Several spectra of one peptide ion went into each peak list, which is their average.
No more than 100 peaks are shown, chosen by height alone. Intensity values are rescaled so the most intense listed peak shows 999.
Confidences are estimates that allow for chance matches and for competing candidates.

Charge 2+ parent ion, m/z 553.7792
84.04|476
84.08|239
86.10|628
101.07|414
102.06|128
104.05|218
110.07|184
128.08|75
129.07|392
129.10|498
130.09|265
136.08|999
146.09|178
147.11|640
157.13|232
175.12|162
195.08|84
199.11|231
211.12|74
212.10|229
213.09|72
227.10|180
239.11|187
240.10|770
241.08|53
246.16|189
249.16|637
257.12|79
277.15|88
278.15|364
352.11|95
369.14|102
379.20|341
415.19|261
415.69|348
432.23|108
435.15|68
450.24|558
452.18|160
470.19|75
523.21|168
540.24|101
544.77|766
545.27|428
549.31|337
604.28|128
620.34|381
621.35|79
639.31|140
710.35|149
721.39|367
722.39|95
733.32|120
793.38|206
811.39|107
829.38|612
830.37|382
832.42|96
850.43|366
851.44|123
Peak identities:
147.11 y1
278.15 y2
379.20 y3
450.24 y4
549.31 y5
620.34 y6
721.39 y7
850.43 y8
257.12 b2
129.10 y1-H2O
130.09 y1-NH3
432.23 y4-H2O
832.42 y8-H2O
239.11 b2-H2O
240.10 b2-NH3
369.14 b3-NH3
470.19 b4-NH3
540.24 b5-H2O
639.31 b6-H2O
710.35 b7-H2O
811.39 b8-H2O
101.07 a1
544.77 parent-H2O++
84.04 E-H2O immonium
84.08 K-NH3 immonium
102.06 E immonium
104.05 M immonium
545.27 parent-H2O++ M+1
621.35 y6 M+1
722.39 y7 M+1
851.44 y8 M+1
Ranked matches:
- QQETAVATMK (confident, 99%)
Matched intensity: 55%
From protein: Copper-exporting P-type ATPase (copA, Q59385)
Position in protein: 174-183
Order not shown by the fragments: none

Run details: Biological source: Escherichia coli. Precursor fragmentation: HCD.